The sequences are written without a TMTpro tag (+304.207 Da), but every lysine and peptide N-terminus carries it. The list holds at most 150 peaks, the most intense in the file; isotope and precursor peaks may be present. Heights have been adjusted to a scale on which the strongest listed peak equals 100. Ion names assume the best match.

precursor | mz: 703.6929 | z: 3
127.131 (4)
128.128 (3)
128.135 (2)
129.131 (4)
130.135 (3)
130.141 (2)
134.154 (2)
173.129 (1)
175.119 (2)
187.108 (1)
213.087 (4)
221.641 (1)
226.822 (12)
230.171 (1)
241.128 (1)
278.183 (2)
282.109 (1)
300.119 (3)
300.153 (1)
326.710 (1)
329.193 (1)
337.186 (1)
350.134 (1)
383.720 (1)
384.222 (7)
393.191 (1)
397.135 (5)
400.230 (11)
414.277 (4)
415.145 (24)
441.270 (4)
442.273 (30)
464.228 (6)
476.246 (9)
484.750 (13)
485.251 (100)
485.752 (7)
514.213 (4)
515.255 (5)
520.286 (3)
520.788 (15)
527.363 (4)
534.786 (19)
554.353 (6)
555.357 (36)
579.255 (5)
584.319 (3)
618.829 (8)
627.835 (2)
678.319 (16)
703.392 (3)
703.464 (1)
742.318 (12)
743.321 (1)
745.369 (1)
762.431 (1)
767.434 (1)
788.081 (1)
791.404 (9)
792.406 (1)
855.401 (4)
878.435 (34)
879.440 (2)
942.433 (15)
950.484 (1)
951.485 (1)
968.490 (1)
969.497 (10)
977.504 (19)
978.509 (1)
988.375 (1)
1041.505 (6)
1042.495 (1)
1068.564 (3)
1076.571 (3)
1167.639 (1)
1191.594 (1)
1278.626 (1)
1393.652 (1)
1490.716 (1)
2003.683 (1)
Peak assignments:
127.13: reporter ion
128.13: reporter ion
128.14: reporter ion
129.13: reporter ion
130.14: reporter ion
130.14: reporter ion
134.15: reporter ion
175.12: y1
187.11: internal VS
213.09: internal PD
221.64: b1++
278.18: b2++
282.11: internal PDS-H2O
300.12: internal PDS
326.71: b3++
329.19: y3-CH4SO
350.13: internal YDA
384.22: b4++
393.19: y3
400.23: y4-CH4SO
414.28: a1
415.15: internal PDSD
442.27: b1
464.23: y4
476.25: b6-H2O++
485.25: b6++
485.75: b6++ isotope
514.21: internal PDSDV
515.26: y5-CH4SO
527.36: a2
534.79: b7++
555.36: b2
579.26: y5
584.32: b8++
618.83: b9-H2O++
627.84: b9++
678.32: y6-CH4SO
742.32: y6
743.32: y6 isotope
767.43: b4
791.40: y7-CH4SO
792.41: y7-CH4SO isotope
855.40: y7
878.44: y8-CH4SO
879.44: y8-CH4SO isotope
942.43: y8
969.50: b6
977.50: y9-CH4SO
978.51: y9-CH4SO isotope
1041.51: y9
1068.56: b7
1076.57: y10-CH4SO
1167.64: b8
1191.59: y11-CH4SO
1278.63: y12-CH4SO
1393.65: y13-CH4SO
1490.72: y14-CH4SO
Plausible peptides:
1. HLPDSDVVSIYDAAM(+15.99)R | 99%
Modifications: oxidation on M15
Explained intensity: 86%
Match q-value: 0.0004
Order not shown by the fragments: S5-D6, A14-M15

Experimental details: Enzyme: trypsin. Instrument = Orbitrap Fusion Lumos.